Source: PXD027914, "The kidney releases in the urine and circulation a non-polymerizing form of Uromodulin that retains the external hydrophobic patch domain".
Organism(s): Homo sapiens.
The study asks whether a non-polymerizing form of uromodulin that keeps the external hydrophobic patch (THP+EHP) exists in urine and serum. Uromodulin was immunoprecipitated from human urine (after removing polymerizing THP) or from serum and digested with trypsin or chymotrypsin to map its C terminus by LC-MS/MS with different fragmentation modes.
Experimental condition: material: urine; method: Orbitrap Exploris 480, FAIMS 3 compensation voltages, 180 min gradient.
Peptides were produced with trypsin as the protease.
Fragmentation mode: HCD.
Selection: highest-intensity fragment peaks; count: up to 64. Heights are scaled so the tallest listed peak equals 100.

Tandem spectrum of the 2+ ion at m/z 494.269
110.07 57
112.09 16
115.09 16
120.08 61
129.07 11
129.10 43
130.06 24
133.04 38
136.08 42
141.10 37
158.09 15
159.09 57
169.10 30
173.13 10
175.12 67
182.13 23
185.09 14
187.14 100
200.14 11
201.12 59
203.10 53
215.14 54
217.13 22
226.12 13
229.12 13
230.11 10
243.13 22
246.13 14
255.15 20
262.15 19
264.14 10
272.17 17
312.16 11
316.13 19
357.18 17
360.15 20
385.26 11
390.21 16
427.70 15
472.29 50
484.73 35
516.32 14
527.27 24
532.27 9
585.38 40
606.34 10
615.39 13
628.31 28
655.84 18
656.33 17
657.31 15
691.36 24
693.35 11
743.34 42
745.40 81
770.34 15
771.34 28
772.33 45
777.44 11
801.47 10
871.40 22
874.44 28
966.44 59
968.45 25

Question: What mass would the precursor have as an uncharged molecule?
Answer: (m/z − 1.00728) × 2 = 986.523 Da.

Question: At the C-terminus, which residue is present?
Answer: That is arginine (R).

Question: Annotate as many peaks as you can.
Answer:
m/z 175.12: y1 +R
m/z 272.17: y2 +P
m/z 385.26: y3 +L
m/z 472.29: y4 +S
m/z 585.38: y5 +L
m/z 745.40: y6 +C[Carbamidomethyl]
m/z 874.44: y7 +E
m/z 243.13: b2 +LE
m/z 158.09: y1-NH3
m/z 255.15: y2-NH3
m/z 215.14: a2
m/z 112.09: immonium R-NH3
m/z 133.04: immonium C(cam)

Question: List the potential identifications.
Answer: LEC[Carbamidomethyl]LSLPR - 99%

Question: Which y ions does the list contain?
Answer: y1, y2, y3, y4, y5, y6 and y7.

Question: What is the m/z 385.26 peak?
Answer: The peak at m/z 385.26 is the ion y3, which here means the last 3 residues (LPR), charge 1+.